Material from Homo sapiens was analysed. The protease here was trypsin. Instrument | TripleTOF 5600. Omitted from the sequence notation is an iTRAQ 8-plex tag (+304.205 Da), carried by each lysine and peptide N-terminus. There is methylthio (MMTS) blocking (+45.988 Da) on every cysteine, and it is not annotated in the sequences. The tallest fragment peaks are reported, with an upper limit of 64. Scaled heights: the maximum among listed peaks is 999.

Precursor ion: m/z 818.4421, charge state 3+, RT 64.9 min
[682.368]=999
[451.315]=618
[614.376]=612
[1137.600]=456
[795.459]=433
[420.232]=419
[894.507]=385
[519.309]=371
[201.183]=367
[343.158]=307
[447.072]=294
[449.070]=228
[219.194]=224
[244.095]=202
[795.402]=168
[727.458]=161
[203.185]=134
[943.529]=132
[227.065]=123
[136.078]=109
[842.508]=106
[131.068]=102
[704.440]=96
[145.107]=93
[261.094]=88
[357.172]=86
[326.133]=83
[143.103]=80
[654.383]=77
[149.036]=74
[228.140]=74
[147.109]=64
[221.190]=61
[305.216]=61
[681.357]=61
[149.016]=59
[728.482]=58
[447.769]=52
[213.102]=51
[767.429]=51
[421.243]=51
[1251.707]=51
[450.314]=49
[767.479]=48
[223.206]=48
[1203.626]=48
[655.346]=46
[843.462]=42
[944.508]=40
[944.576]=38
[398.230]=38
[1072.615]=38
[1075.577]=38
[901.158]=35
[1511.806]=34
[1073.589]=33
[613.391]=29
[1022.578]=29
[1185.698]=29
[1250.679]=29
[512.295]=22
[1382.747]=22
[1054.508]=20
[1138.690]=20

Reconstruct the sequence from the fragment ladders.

The precursor's neutral mass is 2452.304 Da, given m/z 818.4421 and charge 3+.

Reading from the C-terminal end, the y series starts at water plus a proton (19.018):
y1 451.315: +432.297 = K(+304.21)
y2 614.376: +163.061 = Y
y3 727.458: +113.082 = L/I
y5 943.529: +216.071 = possibly D + T, or E + S
y7 1203.626: +260.097 = possibly E + M, or P + Y
Beyond the last y ion, up to the whole peptide (MH+): 1249.69 = residues left unassigned

Beginning at a proton (1.007), read the b ions from the N-terminus:
b1 420.232: +419.225 = D with the terminal +304.21
b2 519.309: +99.077 = V
b3 682.368: +163.059 = Y
b4 795.459: +113.091 = L/I
b6 1022.578: +227.119 = possibly A + R, or L/I + N, or Q + V
b7 1137.600: +115.022 = D
b8 1250.679: +113.079 = L/I

Partial sequence: DVYL<gap 227.119>DL<gap 260.097><gap 216.071>LYK. Read L as L or I.

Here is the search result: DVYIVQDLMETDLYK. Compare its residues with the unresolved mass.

The gap of 227.119 is VQ, calculated 227.127.
The gap of 260.097 is ME, calculated 260.083.
The gap of 216.071 is TD, calculated 216.075.
Peptide mass: 2452.302 Da (calculated).

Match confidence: 0.99
Peak annotations: 451.315: y1, 614.376: y2, 727.458: y3, 842.508: y4, 943.529: y5, 1203.626: y7, 420.232: b1, 519.309: b2, 682.368: b3, 795.459: b4, 894.507: b5, 1022.578: b6, 1137.600: b7, 1250.679: b8, 654.383: a3, 343.158: internal VQD, 357.172: internal QDL, 136.078: imm(Y)